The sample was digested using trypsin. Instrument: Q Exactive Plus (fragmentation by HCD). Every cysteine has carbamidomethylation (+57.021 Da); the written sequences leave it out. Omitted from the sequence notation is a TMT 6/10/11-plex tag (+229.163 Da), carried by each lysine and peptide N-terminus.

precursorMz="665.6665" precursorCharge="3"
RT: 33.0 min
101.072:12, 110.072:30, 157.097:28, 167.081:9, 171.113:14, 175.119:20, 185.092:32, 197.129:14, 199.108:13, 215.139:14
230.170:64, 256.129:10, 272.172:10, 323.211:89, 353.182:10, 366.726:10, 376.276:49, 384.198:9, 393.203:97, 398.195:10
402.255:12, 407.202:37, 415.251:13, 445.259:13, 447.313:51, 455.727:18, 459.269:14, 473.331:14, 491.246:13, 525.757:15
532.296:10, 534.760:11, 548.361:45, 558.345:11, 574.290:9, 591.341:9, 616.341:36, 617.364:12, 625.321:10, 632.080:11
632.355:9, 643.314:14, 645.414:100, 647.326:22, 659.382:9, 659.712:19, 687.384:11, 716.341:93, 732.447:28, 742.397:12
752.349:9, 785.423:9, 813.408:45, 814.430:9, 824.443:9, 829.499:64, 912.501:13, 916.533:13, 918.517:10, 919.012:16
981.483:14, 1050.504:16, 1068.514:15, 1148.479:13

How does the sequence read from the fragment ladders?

The precursor's neutral mass is 1993.978 Da, given m/z 665.6665 and charge 3+.

Stepping through the y ions from the C-terminus, beginning from water plus a proton (19.018):
y1 376.276: +357.258 = K(+229.16)
y2 447.313: +71.037 = A
y3 548.361: +101.048 = T
y4 645.414: +97.053 = P
y5 732.447: +87.033 = S
y6 829.499: +97.052 = P
y7 916.533: +87.034 = S
Subtracting the last y ion from MH+: 1078.45 = an unread stretch

b series, reading in from the N-terminus, initial value a proton (1.007):
b2 445.259: +444.252 = a gap, perhaps N + T, or Q + S, after taking off the terminal +229.16
b3 532.296: +87.037 = S
b4 647.326: +115.030 = D

Between the cleavages of b 647.326 and y 916.533, by the precursor mass: 432.13 = an unread stretch

Combined: (444.252 Da)SD(432.13 Da)SPSPTAK. These steps give only the mass of each gap.

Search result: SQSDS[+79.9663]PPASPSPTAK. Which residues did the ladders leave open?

- [+229.1629]-SQ: calculated 444.254, observed 444.252
- S[+79.9663]PPA: calculated 432.141, observed 432.13
The whole peptide comes to 1993.976 Da, against 1993.978 measured.

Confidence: near certain, 99%
Peak annotations: 376.276 y1; 447.313 y2; 548.361 y3; 645.414 y4; 323.211 y4++; 732.447 y5; 366.726 y5++; 829.499 y6; 415.251 y6++; 916.533 y7; 591.341 y10++; 445.259 b2; 532.296 b3; 647.326 b4; 716.341 b5-H3PO4; 981.483 b8-H3PO4; 1068.514 b9-H3PO4; 1148.479 b9-H2O; 157.097 int SP-CO; 167.081 int SP-H2O; 171.113 int PT-CO; 185.092 int SP; 199.108 int PT; 256.129 int PAS; 353.182 int PPAS; 101.072 imm. Q; 230.170 intact tag